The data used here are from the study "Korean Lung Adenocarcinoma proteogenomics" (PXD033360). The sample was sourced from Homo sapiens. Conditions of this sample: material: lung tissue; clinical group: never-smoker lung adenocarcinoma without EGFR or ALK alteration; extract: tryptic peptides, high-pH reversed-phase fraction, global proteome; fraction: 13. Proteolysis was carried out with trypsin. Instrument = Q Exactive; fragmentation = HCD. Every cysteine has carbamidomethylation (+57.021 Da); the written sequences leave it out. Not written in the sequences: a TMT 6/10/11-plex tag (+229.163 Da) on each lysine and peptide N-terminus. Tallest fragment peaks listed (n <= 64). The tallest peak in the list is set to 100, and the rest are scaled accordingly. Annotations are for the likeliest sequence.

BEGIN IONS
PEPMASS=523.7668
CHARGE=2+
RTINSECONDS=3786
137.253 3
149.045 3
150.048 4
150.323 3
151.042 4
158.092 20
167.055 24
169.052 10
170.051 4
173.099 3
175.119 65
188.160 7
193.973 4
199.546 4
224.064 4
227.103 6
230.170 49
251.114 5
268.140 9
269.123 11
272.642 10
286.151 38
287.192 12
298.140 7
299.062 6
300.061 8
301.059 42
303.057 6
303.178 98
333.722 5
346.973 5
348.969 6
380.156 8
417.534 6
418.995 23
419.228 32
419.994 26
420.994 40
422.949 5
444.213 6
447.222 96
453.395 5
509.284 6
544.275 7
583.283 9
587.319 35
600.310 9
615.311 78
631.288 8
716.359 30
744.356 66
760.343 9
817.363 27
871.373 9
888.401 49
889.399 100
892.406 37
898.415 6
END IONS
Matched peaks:
175.119 → y1
303.178 → y2
600.310 → y5
760.343 → y6
287.192 → b1
447.222 → b2
544.275 → b3
615.311 → b4
744.356 → b5
158.092 → y1-NH3
286.151 → y2-NH3
583.283 → y5-NH3
419.228 → a2
587.319 → a4
716.359 → a5
298.140 → int. PAE
230.170 → tag ion
First choice: GCPAEQR (high)
Elemental formula: C39[13C]4H72N13[15N]O14S | Monoisotopic mass: 1045.5178 Da | Mass error: +1.2 ppm | Matched intensity: 54% | Backbone bonds with an ion: 6 of 6 | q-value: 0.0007 | From protein: Receptor tyrosine-protein kinase erbB-2 (ERBB2, P04626)